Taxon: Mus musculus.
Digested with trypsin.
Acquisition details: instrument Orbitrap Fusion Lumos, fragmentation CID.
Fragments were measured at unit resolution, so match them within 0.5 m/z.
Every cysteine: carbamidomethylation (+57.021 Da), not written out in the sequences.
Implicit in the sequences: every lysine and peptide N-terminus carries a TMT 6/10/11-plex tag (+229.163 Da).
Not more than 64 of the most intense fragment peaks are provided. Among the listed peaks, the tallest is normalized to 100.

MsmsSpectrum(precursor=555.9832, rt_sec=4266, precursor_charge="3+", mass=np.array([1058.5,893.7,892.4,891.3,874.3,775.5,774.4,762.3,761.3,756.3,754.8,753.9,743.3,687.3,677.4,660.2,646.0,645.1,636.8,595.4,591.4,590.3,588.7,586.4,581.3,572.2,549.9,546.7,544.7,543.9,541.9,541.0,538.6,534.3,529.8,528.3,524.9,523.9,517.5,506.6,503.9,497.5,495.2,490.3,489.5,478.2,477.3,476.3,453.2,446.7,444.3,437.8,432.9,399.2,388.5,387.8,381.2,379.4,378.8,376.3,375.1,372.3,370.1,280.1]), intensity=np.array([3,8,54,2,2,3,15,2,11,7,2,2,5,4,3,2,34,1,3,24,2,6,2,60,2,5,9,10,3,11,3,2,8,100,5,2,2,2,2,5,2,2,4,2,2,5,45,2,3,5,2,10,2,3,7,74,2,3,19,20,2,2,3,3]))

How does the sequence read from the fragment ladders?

The 3+ precursor at m/z 555.9832 corresponds to a neutral mass of 1664.928 Da.

In the y series, reading runs from the C-terminus and begins at water plus a proton (19.018):
y1 376.3: +357.3 = K(+229.16)
y2 477.3: +101.0 = T
y3 590.3: +113.0 = L/I
y4 677.4: +87.1 = S
y5 774.4: +97.0 = P
MH+ minus the last y ion: 891.5 = a gap, not read here

b series read N-terminus first; origin at a proton (1.007):
b 660.2: +659.2 = a gap, not read here
b 761.3: +101.1 = T
b 892.4: +131.1 = M

Result: <gap 659.2>TMPSLTK, incomplete where a mass is shown. I and L are not distinguished.

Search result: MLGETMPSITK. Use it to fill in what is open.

Gap 659.2 -> (tmt)-MLGE (659.352)
Whole peptide: calculated 1664.925 Da, measured 1664.928.

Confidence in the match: 0.99
Peak labels:
y5++	387.8
b9-H2O++	586.4
b6	892.4
y2	477.3
b10++	646.0
b9++	595.4
y1	376.3
y5-H2O++	378.8
y5	774.4
b5	761.3
b6-H2O++	437.8
precursor-H2O+++	549.9
y3	590.3
b6++	446.7
b5-H2O	743.3
b8-H2O++	529.8
y2 iso1	478.2
y4	677.4
y6++	453.2
b8-H2O	1058.5
y5 iso1	775.5
b10-H2O++	636.8
b4	660.2
b5++	381.2
b5 iso1	762.3
y3 iso1	591.4